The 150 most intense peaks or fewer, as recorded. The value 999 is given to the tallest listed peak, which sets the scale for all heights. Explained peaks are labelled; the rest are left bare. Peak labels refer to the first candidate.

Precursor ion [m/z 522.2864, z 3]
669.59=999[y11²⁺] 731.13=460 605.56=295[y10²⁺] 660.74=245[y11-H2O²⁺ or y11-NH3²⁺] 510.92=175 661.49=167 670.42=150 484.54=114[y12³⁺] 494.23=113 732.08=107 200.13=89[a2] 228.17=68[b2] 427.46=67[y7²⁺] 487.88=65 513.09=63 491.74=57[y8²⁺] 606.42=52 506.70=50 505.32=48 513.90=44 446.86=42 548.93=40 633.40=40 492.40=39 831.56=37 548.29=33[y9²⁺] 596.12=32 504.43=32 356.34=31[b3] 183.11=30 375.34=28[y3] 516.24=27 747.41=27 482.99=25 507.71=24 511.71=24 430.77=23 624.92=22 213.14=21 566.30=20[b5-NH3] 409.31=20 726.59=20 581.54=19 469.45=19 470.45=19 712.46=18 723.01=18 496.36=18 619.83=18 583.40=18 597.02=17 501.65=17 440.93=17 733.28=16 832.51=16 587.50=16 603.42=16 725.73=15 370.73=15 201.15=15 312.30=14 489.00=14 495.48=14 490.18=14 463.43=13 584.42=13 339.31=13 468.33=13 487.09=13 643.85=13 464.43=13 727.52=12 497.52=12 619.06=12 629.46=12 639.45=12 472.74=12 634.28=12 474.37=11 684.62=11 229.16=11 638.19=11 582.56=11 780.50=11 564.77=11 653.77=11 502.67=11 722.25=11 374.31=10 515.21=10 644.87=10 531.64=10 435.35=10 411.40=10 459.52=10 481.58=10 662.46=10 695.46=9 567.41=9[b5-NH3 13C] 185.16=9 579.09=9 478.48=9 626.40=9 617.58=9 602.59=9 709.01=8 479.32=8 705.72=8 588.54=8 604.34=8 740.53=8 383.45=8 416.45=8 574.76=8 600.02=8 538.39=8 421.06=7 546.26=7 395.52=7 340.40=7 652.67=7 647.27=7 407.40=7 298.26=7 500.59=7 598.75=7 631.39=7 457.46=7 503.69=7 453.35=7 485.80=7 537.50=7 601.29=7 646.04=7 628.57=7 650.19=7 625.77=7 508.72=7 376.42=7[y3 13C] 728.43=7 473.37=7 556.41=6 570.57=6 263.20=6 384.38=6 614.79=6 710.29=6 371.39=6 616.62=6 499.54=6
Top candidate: NLQNLELHEVVTR - 0.99
Mods: none; Molecular formula: C67H113N21O22; Theoretical neutral mass: 1563.8369 Da; Error: +0.3 ppm; Bonds covered: 7 of 12; Neutral mass: 1563.837 Da; Stretches of unproven order: L7-V10, V11-R13

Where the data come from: Origin (species): Magallana gigas. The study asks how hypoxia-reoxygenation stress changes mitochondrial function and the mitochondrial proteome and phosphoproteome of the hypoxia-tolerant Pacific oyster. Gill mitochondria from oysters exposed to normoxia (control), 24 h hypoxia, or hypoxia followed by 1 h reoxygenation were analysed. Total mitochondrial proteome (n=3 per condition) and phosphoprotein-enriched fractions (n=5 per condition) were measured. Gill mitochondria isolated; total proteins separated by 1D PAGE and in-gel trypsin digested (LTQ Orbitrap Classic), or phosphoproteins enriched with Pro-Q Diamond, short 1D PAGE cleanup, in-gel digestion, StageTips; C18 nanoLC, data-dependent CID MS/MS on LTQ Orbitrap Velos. Recorded for this sample: material: gill mitochondria; extract: phosphoprotein-enriched mitochondrial proteins. Cleaved with trypsin. Low-resolution MS/MS; allow 0.5 m/z on fragment masses.